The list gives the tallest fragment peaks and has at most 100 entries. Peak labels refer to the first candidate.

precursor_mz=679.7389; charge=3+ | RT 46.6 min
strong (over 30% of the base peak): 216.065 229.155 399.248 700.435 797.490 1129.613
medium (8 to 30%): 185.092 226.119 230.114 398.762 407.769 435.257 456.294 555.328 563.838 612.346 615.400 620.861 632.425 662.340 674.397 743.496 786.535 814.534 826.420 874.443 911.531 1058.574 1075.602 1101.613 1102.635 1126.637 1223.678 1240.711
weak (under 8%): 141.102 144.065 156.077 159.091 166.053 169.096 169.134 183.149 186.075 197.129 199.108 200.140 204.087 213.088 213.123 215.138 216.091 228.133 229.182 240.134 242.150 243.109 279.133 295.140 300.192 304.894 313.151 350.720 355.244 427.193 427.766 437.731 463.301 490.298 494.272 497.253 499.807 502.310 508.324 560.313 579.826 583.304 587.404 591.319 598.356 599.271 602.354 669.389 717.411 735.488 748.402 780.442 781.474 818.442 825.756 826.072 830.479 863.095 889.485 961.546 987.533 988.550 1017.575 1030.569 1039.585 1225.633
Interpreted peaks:
- 490.298: y4
- 700.435: y6 +PI
- 350.720: y6^2
- 797.490: y7 +P
- 399.248: y7^2
- 911.531: y8 +N
- 1039.585: y9 +Q
- 1126.637: y10 +S
- 1223.678: y11 +P
- 612.346: y11^2
- 355.244: b3 +RVV
- 502.310: b4 +F
- 615.400: b5 +I
- 743.496: b6 +K
- 814.534: b7 +A
- 407.769: b7^2
- 456.294: b8^2 +P
- 499.807: b9^2 +S
- 563.838: b10^2 +Q
- 1240.711: b11 +N
- 620.861: b11^2
- 669.389: b12^2 +P
- 215.138: y2-18
- 398.762: b7-18^2
- 555.328: b10-17^2
- 587.404: a5
- 786.535: a7
- 141.102: internal AP-28
- 169.096: internal AP
- 185.092: internal PS
- 200.140: internal KA
- 243.109: internal QN
- 295.140: internal PSQ-18
- 313.151: internal PSQ
- 427.193: internal PSQN
Candidate: RVVFIKAPSQNPPITRLT (confidence 99%)
Molecular formula: C93H157N27O24
Calculated mass: 2036.1895 Da
Share of listed intensity explained: 48%
Organism: Hermetia illucens
Precursor neutral mass: 2036.195 Da

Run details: In terms of species, the sample is from Hermetia illucens. Sample conditions: material: whole larvae; time: fifth-instar larvae, 24 h after challenge; treatment: untreated control; extract: 8 M urea lysate, ultrafiltration filtrate (peptides). No protease was used to prepare these peptides. Fragmentation: HCD; instrument: Q Exactive HF-X.